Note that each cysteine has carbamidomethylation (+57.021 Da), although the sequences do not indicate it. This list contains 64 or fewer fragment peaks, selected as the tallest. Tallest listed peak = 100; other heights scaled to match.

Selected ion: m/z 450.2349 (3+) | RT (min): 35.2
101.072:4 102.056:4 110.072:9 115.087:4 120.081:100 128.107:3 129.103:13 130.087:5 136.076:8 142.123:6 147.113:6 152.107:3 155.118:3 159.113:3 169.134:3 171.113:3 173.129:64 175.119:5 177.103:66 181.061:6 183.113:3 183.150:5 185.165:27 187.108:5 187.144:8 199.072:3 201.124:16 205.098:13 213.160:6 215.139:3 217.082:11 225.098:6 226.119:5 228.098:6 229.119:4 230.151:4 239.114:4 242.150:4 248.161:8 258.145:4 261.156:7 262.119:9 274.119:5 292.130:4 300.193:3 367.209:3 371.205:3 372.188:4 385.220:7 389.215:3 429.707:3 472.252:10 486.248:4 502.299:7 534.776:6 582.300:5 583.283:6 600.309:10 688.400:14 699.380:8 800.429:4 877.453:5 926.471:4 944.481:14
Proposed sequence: GFSLGSTVQSHTK - 99%
Theoretical neutral mass: 1347.6783 Da
Share of listed intensity explained: 66%
Cleavages seen: 10 of 12
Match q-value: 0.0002
Interpreted peaks: imm(F) (120.081), a2 (177.103), int. SL-CO (173.129), int. SL (201.124), y9 (944.481), y1-H2O (129.103), b2 (205.098), y5 (600.309), y4 (472.252), imm(H) (110.072), y6 (699.380), y2 (248.161), y3 (385.220), y1 (147.113), int. SH (225.098), y5-NH3 (583.283), b3-H2O (274.119), y5-H2O (582.300), y1-NH3 (130.087), y7 (800.429), imm(Q) (101.072), b3 (292.130), int. HT (239.114), int. SLG (258.145), y9-H2O (926.471), y2-H2O (230.151), int. LG (171.113), int. SL-H2O (183.113), y3-H2O (367.209)

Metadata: Origin (species): Equus caballus. The sample: material: synovial fluid; extract: ProteoMiner depleted. The peptides come from proteins digested with trypsin. Mass spectrometer: Q Exactive.